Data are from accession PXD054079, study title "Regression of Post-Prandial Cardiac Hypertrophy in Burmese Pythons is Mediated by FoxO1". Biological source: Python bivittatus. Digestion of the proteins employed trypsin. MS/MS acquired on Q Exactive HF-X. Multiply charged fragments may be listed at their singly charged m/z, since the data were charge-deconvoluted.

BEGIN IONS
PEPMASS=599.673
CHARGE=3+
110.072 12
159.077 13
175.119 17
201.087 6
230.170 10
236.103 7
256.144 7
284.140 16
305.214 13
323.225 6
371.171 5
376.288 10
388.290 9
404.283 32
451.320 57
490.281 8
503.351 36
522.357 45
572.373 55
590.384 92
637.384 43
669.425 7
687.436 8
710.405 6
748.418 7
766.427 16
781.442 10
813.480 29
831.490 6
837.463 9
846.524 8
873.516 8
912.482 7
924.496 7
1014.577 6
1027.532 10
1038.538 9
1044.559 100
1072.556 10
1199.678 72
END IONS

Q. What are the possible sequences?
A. [+304.2071]-VVSPWSAEDAK[+304.2071] 0.99

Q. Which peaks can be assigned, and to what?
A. 159.077 internal SA | 201.087 internal AE | 256.144 internal PW-28 | 284.140 internal PW | 305.214 cleaved tag | 371.171 internal SPW | 376.288 a1 | 404.283 b1 | 451.320 y1 | 503.351 b2 | 522.357 y2 | 572.373 b3-18 | 590.384 b3 | 637.384 y3 | 669.425 b4-18 | 687.436 b4 | 748.418 y4-18 | 766.427 y4 | 837.463 y5 | 873.516 b5 | 924.496 y6

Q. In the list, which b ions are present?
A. b1, b2, b3, b4 and b5.

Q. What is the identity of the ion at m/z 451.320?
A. The ion observed at m/z 451.320 is y1. It represents the last residue (K), charge 1+.

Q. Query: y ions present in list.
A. y1, y2, y3, y4, y5 and y6.

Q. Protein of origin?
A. Pyruvate dehydrogenase E1 component subunit beta (PDHB, A0A9F2MZQ7), residues 180 to 190.